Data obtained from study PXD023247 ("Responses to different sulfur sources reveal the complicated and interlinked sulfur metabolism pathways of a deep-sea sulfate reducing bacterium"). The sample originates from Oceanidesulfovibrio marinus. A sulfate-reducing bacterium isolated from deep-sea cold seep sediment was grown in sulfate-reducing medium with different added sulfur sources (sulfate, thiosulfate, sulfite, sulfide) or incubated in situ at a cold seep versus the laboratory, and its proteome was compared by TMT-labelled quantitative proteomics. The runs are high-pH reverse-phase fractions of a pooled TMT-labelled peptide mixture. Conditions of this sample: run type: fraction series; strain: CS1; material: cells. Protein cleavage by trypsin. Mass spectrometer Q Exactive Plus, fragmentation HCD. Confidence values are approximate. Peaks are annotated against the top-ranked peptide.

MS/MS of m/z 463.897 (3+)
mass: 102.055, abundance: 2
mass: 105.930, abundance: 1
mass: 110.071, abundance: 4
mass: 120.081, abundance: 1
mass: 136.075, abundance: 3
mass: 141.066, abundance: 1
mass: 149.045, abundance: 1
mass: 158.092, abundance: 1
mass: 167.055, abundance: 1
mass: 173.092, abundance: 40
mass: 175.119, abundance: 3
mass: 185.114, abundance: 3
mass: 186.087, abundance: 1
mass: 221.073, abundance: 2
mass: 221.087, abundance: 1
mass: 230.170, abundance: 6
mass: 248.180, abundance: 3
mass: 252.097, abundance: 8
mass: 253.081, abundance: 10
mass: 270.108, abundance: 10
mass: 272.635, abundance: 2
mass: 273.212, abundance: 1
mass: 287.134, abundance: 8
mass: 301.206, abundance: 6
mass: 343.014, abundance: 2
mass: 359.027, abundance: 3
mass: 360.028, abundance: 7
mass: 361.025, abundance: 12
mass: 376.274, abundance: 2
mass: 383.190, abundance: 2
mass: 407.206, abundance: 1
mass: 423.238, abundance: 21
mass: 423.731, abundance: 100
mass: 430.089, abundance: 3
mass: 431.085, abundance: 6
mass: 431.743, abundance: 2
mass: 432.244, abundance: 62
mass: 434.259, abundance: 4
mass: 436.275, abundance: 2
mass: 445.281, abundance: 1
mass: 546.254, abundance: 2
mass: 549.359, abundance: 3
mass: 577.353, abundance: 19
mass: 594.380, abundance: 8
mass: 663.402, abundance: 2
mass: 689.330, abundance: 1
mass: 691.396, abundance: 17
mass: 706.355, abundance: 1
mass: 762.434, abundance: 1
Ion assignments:
175.119 → y_1 +R
407.206 → y_3 +TM
272.635 → y_4²⁺ +H
434.259 → b_2 +[TMT6plex]-GF
158.092 → y_1-NH3
102.055 → imm. E
110.071 → imm. H
120.081 → imm. F
230.170 → intact tag
Leading candidate: [TMT6plex]-GFPEGEHTMR - fairly confident, 90%
PTMs: a TMT 6/10/11-plex tag on the N-terminus; Theoretical neutral mass: 1388.6710 Da; Intensity explained: 6%; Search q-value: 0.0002; Protein's organism: Oceanidesulfovibrio marinus; Precursor neutral mass: 1388.669 Da; Order not fixed by the main ion series: G1-F2, P3-E6, T8-M9